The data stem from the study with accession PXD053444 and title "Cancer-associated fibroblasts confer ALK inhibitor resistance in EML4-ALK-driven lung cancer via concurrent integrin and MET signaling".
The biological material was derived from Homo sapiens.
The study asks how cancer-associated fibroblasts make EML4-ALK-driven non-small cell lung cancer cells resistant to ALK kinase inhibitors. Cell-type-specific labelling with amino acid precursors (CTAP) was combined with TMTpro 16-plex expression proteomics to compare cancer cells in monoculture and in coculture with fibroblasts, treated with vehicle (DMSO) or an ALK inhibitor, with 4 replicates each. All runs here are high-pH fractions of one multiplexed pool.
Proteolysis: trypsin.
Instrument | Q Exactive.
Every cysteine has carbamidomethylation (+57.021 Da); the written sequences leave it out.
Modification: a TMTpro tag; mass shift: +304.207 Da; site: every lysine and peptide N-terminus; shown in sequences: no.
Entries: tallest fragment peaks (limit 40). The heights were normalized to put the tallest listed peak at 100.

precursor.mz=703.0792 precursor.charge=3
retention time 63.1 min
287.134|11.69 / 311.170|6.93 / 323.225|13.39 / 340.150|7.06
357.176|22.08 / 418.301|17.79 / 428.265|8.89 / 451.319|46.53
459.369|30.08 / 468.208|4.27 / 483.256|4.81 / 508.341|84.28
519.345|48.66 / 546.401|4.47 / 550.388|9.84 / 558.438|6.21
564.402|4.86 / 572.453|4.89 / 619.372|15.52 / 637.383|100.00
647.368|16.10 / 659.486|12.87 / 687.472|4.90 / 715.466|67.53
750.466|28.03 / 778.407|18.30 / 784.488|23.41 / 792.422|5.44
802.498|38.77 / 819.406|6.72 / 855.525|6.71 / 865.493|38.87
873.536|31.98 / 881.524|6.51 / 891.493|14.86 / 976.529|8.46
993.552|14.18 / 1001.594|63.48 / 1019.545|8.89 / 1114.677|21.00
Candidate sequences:
  LTPVSAQLQDIEGK 99%
Modifications: only the fixed ones; Elemental formula: C81[13C]14H161N19[15N]4O29; Theoretical neutral mass: 2106.2182 Da; From protein: Cytochrome P450 20A1 (CYP20A1, Q6UW02); Position in protein: 339-352; Organism: Homo sapiens
Fragment matches: 287.134 (internal-SAQ), 357.176 (internal-LQD), 418.301 (b1), 451.319 (y1), 483.256 (internal-PVSAQ), 508.341 (y2), 519.345 (b2), 619.372 (y3-H2O), 637.383 (y3), 687.472 (a4), 715.466 (b4), 750.466 (y4), 784.488 (b5-H2O), 802.498 (b5), 855.525 (b6-H2O), 865.493 (y5), 873.536 (b6), 976.529 (y6-NH3), 993.552 (y6), 1001.594 (b7), 1114.677 (b8)